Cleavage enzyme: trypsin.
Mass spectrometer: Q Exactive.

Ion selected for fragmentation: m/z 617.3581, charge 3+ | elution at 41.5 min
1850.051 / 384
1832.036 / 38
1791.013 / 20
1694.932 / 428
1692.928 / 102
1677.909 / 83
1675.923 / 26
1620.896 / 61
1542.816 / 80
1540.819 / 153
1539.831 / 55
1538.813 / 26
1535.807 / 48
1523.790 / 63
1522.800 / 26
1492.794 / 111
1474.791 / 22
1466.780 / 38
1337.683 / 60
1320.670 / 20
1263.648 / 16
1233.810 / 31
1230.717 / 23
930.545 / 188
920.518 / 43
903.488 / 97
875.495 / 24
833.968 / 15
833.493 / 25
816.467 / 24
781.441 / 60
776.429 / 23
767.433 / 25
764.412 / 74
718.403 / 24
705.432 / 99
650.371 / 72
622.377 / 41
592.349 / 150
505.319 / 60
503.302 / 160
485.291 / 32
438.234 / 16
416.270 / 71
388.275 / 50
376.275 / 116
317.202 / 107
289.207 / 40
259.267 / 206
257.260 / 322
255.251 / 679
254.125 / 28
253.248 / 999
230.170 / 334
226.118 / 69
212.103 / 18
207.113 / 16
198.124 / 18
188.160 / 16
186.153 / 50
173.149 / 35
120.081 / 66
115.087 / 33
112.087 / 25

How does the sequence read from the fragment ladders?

In neutral form, the 3+ precursor at m/z 617.3581 has a mass of 1849.052 Da.

Reading from the C-terminal end, the y series starts at water plus a proton (19.018):
y1 376.275: +357.257 = K(+229.16)
y2 505.319: +129.044 = E
y3 592.349: +87.030 = S
y4 705.432: +113.083 = L/I
y5 833.493: +128.061 = Q
y6 930.545: +97.052 = P
Spacing between the final y ion and MH+: 919.51 = a stretch of undetermined residues

From a start of one proton (1.007), the b ions read from the N-terminal end:
b1 317.202: +316.195 = S with the terminal +229.16
b2 416.270: +99.068 = V
b3 503.302: +87.032 = S
b4 650.371: +147.069 = F
b5 764.412: +114.041 = N
b6 920.518: +156.106 = R
b 1474.791: +554.273 = a stretch of undetermined residues
From the last b ion to the whole peptide (MH+ - H2O): 357.26 = K(+229.16)

We match the spectrum to (+229.16)-SVSFNRPQLSEK(+229.16), calculated mass 1849.046 Da. These steps cannot tell L from I.

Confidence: near certain, 99%
Peak identities:
  376.275 y1
  505.319 y2
  592.349 y3
  705.432 y4
  833.493 y5
  930.545 y6
  767.433 y11^2
  317.202 b1
  416.270 b2
  503.302 b3
  650.371 b4
  764.412 b5
  920.518 b6
  1474.791 b11
  816.467 y5-NH3
  485.291 b3-H2O
  903.488 b6-NH3
  289.207 a1
  388.275 a2
  622.377 a4
  1850.051 p
  112.087 imm. R-NH3
  120.081 imm. F
  230.170 cleaved tag